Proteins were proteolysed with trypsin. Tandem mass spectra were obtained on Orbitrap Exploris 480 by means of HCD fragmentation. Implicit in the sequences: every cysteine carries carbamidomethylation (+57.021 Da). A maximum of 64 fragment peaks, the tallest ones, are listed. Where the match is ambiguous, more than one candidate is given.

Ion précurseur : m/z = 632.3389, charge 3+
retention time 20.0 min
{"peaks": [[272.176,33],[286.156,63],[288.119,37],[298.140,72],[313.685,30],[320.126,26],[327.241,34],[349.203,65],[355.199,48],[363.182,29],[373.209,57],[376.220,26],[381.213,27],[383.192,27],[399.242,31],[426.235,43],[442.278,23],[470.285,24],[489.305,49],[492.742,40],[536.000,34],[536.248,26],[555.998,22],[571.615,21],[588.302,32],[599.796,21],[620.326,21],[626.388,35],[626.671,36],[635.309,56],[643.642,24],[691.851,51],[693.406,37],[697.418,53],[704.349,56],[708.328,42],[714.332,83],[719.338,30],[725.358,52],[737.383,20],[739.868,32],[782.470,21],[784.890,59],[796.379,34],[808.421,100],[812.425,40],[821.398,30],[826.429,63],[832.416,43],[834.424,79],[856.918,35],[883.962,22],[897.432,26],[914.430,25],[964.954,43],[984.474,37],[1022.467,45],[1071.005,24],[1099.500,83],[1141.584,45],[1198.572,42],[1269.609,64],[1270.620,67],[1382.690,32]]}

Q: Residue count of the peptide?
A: 17 residues.

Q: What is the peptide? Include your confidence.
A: KVVWLAVDSTAHNTPEK - 0.99

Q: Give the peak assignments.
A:
327.241 → b(3)
355.199 → y(3)-H2O
363.182 → y(6)(2+)
373.209 → y(3)
399.242 → int(VWL)
492.742 → y(9)(2+)
588.302 → y(5)
599.796 → y(11)(2+)
626.671 → p-NH3(3+)
635.309 → y(12)(2+)
691.851 → y(13)(2+)
708.328 → y(6)-NH3
725.358 → y(6)
784.890 → y(14)(2+)
834.424 → y(15)(2+)
883.962 → y(16)(2+)
897.432 → y(8)
984.474 → y(9)
1099.500 → y(10)
1198.572 → y(11)
1269.609 → y(12)
1270.620 → y(12) isotope
1382.690 → y(13)

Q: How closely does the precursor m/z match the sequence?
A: The theoretical value, m/z 632.3389, yields a relative error of 0.0 ppm.